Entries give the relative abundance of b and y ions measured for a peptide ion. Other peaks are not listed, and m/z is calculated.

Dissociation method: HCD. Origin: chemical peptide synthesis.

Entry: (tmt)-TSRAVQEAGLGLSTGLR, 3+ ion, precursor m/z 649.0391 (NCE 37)
175.119 59 y1
287.679 32 b3++
323.198 3 b4++
331.218 8 b1
345.224 8 y3
372.732 7 b5++
418.250 4 b2
436.761 16 b6++
437.261 7 y9++
446.272 9 y4
501.283 32 b7++
533.304 28 y5
536.801 14 b8++
537.301 7 y11++
565.312 57 b9++
574.351 3 b3
621.854 25 b10++
646.388 13 y6
650.365 100 b11++
650.865 60 y13++
686.383 4 y14++
703.410 63 y7
706.907 23 b12++
744.457 8 b5
750.423 12 b13++
764.434 4 y15++
807.950 7 y16++
816.494 14 y8
829.457 9 b15++
873.515 55 y9
944.552 47 y10
1001.558 6 b7
1072.595 3 b8
1073.595 28 y11
1129.616 13 b9
1201.654 16 y12
1242.700 3 b10
1299.722 11 b11
1300.722 17 y13
1371.759 12 y14

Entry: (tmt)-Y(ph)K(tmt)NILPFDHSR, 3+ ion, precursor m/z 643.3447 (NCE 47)
175.119 56 y1
262.151 14 y2
379.683 1 y6++
399.210 100 y3
415.733 4 b2++
472.754 39 b3++
473.200 7 b1
514.237 6 y4
529.296 14 b4++
585.838 7 b5++
661.305 4 y5
758.358 20 y6
765.412 2 b8++
871.442 7 y7
944.501 4 b3
984.526 2 y8
1057.585 1 b4
1098.569 2 y9

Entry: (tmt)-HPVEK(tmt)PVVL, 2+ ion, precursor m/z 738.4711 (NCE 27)
231.170 1 y2
367.229 100 b1
427.292 2 y4
464.282 1 b2
525.329 17 b5++
555.360 3 y8++
563.350 3 b3
623.390 19 b7++
672.924 50 b8++
692.393 6 b4
784.549 6 y5
913.592 3 y6
1012.660 1 y7
1049.651 1 b5
1109.713 61 y8

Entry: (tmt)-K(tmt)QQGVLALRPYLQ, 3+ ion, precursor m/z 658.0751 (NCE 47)
147.076 77 y1
260.160 37 y2
294.218 28 b1++
358.247 22 b2++
422.276 43 b3++
450.787 86 b4++
500.321 100 b5++
520.277 16 y4
556.863 91 b6++
587.428 34 b1
592.382 67 b7++
648.924 11 b8++
676.378 5 y5
715.487 11 b2
789.462 6 y6
860.499 12 y7
900.567 11 b4
973.583 13 y8
999.635 6 b5
1129.673 11 y10
1257.731 9 y11
1385.790 5 y12

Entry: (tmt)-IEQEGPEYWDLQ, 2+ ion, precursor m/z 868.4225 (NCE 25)
147.076 79 y1
260.160 58 y2
343.254 5 b1
375.187 16 y3
472.297 11 b2
561.267 20 y4
600.355 16 b3
724.330 6 y5
729.398 40 b4
786.419 44 b5
950.425 3 y7
1007.447 3 y8
1012.515 100 b7
1175.578 86 b8
1361.657 31 b9
1476.684 51 b10
1589.769 18 b11

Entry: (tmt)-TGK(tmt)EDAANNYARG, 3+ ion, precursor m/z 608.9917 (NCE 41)
232.140 10 y2
303.178 8 y3
331.218 11 b1
373.252 5 b3++
437.774 14 b4++
466.241 7 y4
495.287 100 b5++
530.806 26 b6++
566.324 33 b7++
580.284 7 y5
623.346 47 b8++
680.367 47 b9++
694.327 8 y6
747.879 19 y12++
761.899 5 b10++
765.364 10 y7
836.401 97 y8
951.428 14 y9
1080.470 4 y10